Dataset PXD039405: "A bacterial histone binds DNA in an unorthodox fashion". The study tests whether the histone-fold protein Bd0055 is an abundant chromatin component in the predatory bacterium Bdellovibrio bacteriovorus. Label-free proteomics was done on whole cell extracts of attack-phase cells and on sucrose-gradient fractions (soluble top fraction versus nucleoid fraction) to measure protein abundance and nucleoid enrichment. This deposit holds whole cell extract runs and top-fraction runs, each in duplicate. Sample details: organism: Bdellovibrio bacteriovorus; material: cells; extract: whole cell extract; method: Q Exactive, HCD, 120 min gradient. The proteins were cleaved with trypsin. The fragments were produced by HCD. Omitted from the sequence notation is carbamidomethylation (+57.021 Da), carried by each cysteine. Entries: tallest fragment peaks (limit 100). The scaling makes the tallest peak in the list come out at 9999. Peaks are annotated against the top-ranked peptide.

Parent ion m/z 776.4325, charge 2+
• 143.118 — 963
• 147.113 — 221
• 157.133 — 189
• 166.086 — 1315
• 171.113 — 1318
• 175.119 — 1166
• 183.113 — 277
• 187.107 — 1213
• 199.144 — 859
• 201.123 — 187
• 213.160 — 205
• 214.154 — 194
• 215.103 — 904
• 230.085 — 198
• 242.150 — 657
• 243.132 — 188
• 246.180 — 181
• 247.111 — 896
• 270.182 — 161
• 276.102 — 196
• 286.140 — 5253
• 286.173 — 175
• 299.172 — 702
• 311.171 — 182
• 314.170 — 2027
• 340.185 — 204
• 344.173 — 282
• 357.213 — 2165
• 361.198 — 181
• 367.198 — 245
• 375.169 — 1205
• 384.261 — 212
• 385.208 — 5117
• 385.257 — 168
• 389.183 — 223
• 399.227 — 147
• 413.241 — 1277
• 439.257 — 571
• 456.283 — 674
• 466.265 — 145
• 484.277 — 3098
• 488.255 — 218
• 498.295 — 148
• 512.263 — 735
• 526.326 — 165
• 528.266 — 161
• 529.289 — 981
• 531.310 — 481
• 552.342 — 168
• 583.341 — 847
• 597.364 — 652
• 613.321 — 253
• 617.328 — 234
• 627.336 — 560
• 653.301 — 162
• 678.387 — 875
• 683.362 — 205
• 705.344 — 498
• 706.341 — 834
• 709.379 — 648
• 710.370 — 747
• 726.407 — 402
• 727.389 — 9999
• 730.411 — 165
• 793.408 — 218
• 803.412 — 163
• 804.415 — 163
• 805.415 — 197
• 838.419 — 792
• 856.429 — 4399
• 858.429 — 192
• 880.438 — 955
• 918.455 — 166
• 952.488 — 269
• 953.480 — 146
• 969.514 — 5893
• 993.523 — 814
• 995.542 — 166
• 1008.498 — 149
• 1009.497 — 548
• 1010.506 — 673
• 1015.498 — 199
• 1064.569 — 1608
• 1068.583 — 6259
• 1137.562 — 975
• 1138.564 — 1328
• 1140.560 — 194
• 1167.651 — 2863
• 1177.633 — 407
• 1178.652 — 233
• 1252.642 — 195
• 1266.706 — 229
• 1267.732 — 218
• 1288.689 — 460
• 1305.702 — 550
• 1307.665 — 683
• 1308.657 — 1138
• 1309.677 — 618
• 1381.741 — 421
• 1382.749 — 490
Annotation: y1 +R 175.119; y2 +W 361.198; y4 +PA 529.289; y6 +PT 727.389; y7 +E 856.429; y8 +L 969.514; y9 +V 1068.583; y10 +V 1167.651; y12 +DV 1381.741; b2 +AV 171.113; b3 +D 286.140; b4 +V 385.208; b5 +V 484.277; b6 +V 583.341; y2-NH3 344.173; y4-NH3 512.263; y6-H2O 709.379; y7-H2O 838.419; y8-NH3 952.488; b4-H2O 367.198; b5-H2O 466.265; a2 143.118; a4 357.213; a5 456.283; int(VD-CO) 187.107; int(VV) 199.144; int(VL) 213.160; int(VD) 215.103; int(LE) 243.132; int(VDV) 314.170; int(LEP) 340.185; int(VDVV) 413.241; int(VLEP) 439.257; y12 isotope 1382.749
Call: AVDVVVLEPTPAWR
Assignment confidence: 0.99
Formula: C72H114N18O20; Monoisotopic mass: 1550.8457 Da; Precursor error: +3.1 ppm; Backbone bonds with an ion: 10 of 13; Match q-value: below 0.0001; From protein: Putative exonuclease (Bd3140, Q6MIL5); Location: 205-218; Protein's organism: Bdellovibrio bacteriovorus; Neutral mass: 1550.850 Da; Order taken from the database: A1-V2, P9-T10, P11-A12